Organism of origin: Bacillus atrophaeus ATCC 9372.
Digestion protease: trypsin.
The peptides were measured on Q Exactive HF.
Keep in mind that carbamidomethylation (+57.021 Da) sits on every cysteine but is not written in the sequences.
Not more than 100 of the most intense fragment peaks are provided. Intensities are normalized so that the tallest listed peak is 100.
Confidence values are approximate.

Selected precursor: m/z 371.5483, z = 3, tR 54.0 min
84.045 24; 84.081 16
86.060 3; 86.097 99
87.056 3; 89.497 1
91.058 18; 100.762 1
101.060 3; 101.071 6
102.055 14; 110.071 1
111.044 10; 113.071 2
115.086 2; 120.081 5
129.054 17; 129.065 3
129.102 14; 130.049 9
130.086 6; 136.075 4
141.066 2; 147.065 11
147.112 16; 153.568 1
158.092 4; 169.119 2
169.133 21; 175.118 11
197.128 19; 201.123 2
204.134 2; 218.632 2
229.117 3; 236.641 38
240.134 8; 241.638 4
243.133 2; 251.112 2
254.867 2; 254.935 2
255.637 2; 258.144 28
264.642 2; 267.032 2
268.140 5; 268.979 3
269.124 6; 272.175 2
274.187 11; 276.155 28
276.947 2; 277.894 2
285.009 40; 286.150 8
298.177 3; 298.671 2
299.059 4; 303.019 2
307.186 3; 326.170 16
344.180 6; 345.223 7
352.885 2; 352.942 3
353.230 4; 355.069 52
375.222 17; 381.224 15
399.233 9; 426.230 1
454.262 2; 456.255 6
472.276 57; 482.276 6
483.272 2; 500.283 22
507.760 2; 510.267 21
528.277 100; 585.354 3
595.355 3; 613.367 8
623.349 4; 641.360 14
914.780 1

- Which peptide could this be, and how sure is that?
  1. ERLELPVEK [near certain]

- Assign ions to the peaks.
  y1 = 147.112 | y2 = 276.155 | y3 = 375.222 | y4 = 472.276 | y4++ = 236.641 | y5 = 585.354 | b2 = 286.150 | b3 = 399.233 | b4 = 528.277 | b4++ = 264.642 | b5 = 641.360 | y1-H2O = 129.102 | y1-NH3 = 130.086 | y2-H2O = 258.144 | y4-H2O = 454.262 | b2-H2O = 268.140 | b2-NH3 = 269.124 | b3-H2O = 381.224 | b4-H2O = 510.267 | b4-H2O++ = 255.637 | b5-H2O = 623.349 | a1 = 102.055 | a4 = 500.283 | a5 = 613.367 | int. PV-CO = 169.133 | int. PV = 197.128 | int. VE-CO = 201.123 | int. VE = 229.117 | int. LE = 243.133 | int. PVE = 326.170 | immonium E-H2O = 84.045 | immonium K-NH3 = 84.081 | immonium L/I = 86.097